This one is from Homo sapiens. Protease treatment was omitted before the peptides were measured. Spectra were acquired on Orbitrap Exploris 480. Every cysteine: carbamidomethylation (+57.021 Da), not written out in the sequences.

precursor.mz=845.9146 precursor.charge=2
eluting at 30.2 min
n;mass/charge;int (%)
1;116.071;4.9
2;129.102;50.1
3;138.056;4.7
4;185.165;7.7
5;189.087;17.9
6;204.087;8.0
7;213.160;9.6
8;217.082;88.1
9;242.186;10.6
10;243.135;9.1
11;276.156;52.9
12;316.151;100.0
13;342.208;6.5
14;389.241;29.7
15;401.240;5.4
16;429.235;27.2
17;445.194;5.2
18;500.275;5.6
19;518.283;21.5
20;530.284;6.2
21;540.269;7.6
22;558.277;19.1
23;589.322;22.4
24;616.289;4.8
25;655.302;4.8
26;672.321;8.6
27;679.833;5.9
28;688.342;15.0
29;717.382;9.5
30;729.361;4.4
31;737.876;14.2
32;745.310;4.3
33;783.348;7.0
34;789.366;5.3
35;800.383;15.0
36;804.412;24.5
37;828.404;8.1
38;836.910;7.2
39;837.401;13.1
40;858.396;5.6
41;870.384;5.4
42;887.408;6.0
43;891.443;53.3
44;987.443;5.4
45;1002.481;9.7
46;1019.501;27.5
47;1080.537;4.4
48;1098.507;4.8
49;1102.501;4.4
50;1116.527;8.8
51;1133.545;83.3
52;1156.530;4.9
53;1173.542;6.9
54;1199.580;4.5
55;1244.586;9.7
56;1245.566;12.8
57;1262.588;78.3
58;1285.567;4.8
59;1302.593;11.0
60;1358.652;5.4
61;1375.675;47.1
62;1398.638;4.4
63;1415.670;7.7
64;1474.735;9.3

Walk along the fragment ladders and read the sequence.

With a charge of 2+, the precursor at m/z 845.9146 amounts to 1689.815 Da as a neutral molecule.

Here is the y series, read from the C-terminus and starting from water plus a proton (19.018):
y2 276.156: +257.138 = possibly E + K, or R + T
y3 389.241: +113.085 = L/I
y4 518.283: +129.042 = E
y5 589.322: +71.039 = A
y6 717.382: +128.060 = Q
y7 804.412: +87.030 = S
y8 891.443: +87.031 = S
y9 1019.501: +128.058 = Q
y10 1133.545: +114.044 = N
y11 1262.588: +129.043 = E
y12 1375.675: +113.087 = L/I
y13 1474.735: +99.060 = V
From the final y ion to the full peptide (MH+): 216.09 = possibly D + T, or E + S

With a proton (1.007) as the starting point, the b ladder from the N-terminus reads:
b2 217.082: +216.075 = possibly D + T, or E + S
b3 316.151: +99.069 = V
b4 429.235: +113.084 = L/I
b5 558.277: +129.042 = E
b6 672.321: +114.044 = N
b7 800.383: +128.062 = Q
b8 887.408: +87.025 = S
b10 1102.501: +215.093 = possibly N + T, or Q + S
b11 1173.542: +71.041 = A
b12 1302.593: +129.051 = E
b13 1415.670: +113.077 = L/I
Gap between the last b ion and the whole peptide (MH+, less water): 257.14 = possibly E + K, or R + T

What the steps support is [216.075 Da]VLENQSSQAEL[257.138 Da]; they leave the rest open. Each L may be isoleucine.

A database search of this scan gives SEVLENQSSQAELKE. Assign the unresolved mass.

SE accounts for the 216.075 gap (calc. 216.075).
KE accounts for the 257.138 gap (calc. 257.138).
The peptide's calculated mass is 1689.806 Da.

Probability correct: 99%
Assignments: 276.156 is y_2, 389.241 is y_3, 518.283 is y_4, 589.322 is y_5, 717.382 is y_6, 804.412 is y_7, 891.443 is y_8, 1019.501 is y_9, 1133.545 is y_10, 1262.588 is y_11, 1375.675 is y_12, 688.342 is y_12²⁺, 1474.735 is y_13, 737.876 is y_13²⁺, 217.082 is b_2, 316.151 is b_3, 429.235 is b_4, 558.277 is b_5, 672.321 is b_6, 800.383 is b_7, 887.408 is b_8, 1102.501 is b_10, 1173.542 is b_11, 1302.593 is b_12, 1415.670 is b_13, 500.275 is y_4-H2O, 1002.481 is y_9-NH3, 1116.527 is y_10-NH3, 1244.586 is y_11-H2O, 1245.566 is y_11-NH3, 1358.652 is y_12-NH3, 679.833 is y_12-NH3²⁺, 729.361 is y_13-NH3²⁺, 540.269 is b_5-H2O, 655.302 is b_6-NH3, 783.348 is b_7-NH3, 870.384 is b_8-NH3, 1285.567 is b_12-NH3, 1398.638 is b_13-NH3, 189.087 is a_2, 401.240 is a_4, 530.284 is a_5, 836.910 is p-H2O²⁺, 837.401 is p-NH3²⁺, 185.165 is int VL-CO, 213.160 is int VL, 242.186 is int LK, 243.135 is int LE